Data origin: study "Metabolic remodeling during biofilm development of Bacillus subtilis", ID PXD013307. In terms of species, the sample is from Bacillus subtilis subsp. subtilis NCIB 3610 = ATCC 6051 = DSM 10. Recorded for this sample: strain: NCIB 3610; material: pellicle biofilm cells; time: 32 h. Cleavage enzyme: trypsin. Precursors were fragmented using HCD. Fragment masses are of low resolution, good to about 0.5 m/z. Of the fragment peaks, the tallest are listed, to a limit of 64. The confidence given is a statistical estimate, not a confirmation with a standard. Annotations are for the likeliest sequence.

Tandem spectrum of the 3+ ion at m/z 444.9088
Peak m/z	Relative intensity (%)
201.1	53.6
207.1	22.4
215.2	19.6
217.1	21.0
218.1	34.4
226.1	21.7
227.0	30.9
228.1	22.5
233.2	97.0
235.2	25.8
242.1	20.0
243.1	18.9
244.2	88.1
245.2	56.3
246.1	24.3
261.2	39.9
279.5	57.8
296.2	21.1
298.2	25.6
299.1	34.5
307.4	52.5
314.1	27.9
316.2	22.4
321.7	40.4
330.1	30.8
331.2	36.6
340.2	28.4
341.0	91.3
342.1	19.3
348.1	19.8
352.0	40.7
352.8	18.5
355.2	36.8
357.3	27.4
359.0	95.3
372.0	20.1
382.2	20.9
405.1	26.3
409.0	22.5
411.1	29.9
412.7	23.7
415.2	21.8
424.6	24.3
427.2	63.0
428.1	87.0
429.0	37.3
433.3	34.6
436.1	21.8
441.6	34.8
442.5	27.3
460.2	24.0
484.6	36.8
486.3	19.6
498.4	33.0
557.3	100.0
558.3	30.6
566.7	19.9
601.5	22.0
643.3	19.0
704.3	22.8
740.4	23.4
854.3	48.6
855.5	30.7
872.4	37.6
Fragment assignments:
| m/z | ion |
|---|---|
| 218.1 | y2 |
| 233.2 | a2 |
| 261.2 | b2 |
| 331.2 | y3 |
| 348.1 | b3 |
| 460.2 | y4 |
| 557.3 | y5 |
| 601.5 | y11-18^2 |
| 740.4 | y7-18 |
| 872.4 | y8 |
Proposed peptide: IFSLNSNPELAK [confident, 98%]
PTMs: none | Error: -3.0 ppm | Backbone bonds with an ion: 7 of 11 | Protein match: Ribose-phosphate pyrophosphokinase (prs, P14193) | Precursor neutral mass: 1331.705 Da | Stretches of unproven order: I1-F2, N5-N7, A11-K12